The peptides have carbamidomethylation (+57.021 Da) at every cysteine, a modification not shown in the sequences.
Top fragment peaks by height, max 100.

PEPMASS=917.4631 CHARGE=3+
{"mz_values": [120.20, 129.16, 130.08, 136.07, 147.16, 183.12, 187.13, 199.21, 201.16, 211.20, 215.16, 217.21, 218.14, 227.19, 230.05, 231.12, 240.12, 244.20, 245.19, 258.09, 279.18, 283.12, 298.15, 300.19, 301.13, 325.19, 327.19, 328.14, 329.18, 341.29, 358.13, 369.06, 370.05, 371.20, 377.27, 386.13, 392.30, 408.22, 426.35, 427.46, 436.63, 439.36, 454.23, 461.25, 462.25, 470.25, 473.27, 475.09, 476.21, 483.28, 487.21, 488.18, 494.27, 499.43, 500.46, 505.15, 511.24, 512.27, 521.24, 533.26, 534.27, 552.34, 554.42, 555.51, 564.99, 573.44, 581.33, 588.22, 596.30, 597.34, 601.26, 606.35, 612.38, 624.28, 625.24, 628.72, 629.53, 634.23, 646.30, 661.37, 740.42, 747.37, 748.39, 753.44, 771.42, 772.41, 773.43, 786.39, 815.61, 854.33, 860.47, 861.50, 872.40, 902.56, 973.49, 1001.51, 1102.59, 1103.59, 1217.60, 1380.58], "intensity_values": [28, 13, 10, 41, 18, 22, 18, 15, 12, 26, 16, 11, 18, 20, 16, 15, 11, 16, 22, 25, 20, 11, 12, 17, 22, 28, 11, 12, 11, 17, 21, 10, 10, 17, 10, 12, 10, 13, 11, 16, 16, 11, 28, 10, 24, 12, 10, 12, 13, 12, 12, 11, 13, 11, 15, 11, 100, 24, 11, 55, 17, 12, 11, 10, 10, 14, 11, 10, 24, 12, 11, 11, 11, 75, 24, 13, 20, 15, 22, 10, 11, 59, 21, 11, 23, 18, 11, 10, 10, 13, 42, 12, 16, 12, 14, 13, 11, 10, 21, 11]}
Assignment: [Delta:H(2)C(2)]-LANEGIFTQQELYDELLTLADEAK
Reliability: 90%
Other candidates: none found
Modified residues: an acetaldehyde adduct on the N-terminus | Theoretical neutral mass: 2749.3698 Da | Mass error: -0.8 ppm | Cleavages seen: 17 of 23 | Neutral mass: 2749.367 Da
Fragment annotation:
imm F	120.20
imm Y	136.07
y1	147.16
a2	183.12
y2-NH3	201.16
b2	211.20
y2	218.14
b3	325.19
b4	454.23
y4	462.25
a5	483.28
b5-NH3	494.27
b5	511.24
b5 M+1	512.27
y5	533.26
y5 M+1	534.27
a6	596.30
b6-H2O	606.35
b6	624.28
b6 M+1	625.24
y6	646.30
y7	747.37
y7 M+1	748.39
b7	771.42
y8	860.47
y8 M+1	861.50
b8	872.40
y9	973.49
y10	1102.59
y11	1217.60

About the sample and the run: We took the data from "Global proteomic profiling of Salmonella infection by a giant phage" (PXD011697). The sample: organism: Salmonella enterica serovar Typhimurium; material: cells; medium: M9CA medium with glucose. The proteins had been digested by trypsin. Spectra were acquired on Orbitrap Fusion Lumos. MS2 resolution: low (0.5 m/z tolerance).